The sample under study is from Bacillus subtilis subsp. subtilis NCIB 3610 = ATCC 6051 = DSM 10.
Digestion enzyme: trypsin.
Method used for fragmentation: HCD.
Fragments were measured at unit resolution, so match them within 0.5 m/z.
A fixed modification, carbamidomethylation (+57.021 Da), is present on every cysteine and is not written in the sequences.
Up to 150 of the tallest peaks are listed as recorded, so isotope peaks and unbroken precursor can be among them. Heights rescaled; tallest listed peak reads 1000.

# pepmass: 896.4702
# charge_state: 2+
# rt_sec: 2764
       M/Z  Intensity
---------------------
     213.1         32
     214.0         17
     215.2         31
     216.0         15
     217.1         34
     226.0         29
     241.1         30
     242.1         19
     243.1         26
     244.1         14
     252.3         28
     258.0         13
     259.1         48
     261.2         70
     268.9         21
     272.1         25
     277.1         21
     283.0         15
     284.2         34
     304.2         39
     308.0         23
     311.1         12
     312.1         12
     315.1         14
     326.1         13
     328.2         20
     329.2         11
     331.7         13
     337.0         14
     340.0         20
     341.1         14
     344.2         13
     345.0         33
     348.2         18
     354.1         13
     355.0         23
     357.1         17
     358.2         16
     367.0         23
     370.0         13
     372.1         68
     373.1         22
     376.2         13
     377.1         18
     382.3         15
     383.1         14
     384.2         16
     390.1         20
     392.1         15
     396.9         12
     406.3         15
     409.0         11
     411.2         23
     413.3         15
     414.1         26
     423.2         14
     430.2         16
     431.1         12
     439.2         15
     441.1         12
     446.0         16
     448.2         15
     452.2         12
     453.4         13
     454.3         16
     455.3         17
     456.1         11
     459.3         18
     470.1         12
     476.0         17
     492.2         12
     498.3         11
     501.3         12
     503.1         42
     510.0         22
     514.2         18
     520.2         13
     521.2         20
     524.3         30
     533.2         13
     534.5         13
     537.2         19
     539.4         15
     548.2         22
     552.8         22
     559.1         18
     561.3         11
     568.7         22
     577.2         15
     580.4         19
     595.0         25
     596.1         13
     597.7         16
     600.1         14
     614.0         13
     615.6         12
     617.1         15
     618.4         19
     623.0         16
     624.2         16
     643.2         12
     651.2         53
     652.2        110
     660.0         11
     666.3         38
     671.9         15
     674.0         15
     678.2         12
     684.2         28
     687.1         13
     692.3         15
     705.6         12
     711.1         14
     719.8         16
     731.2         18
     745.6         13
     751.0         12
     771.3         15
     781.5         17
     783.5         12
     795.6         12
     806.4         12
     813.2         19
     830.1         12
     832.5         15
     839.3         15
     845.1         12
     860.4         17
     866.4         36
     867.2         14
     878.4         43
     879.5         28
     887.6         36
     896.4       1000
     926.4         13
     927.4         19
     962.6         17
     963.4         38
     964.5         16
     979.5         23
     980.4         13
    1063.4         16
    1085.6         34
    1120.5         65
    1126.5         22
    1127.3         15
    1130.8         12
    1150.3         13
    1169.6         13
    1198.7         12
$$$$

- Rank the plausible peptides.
  LTSEQIGHLFYLENK
Estimated confidence: very strong, 99%

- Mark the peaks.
  y2-H2O 243.1, y2 261.2, y3-H2O 372.1, y3 390.1, b4 431.1, y4 503.1, b5 559.1, y5 666.3, b8 866.4, b8+i 867.2, parent-H2O²⁺ 887.6, y7 926.4, b9 979.5, b9+i 980.4, y9 1120.5, b10 1126.5, b10+i 1127.3

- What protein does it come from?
  Uncharacterized protein YtbQ (ytbQ, P53560), residues 148 to 162.

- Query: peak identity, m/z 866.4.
  m/z 866.4 = b8; the first 8 residues (LTSEQIGH), charge 1+.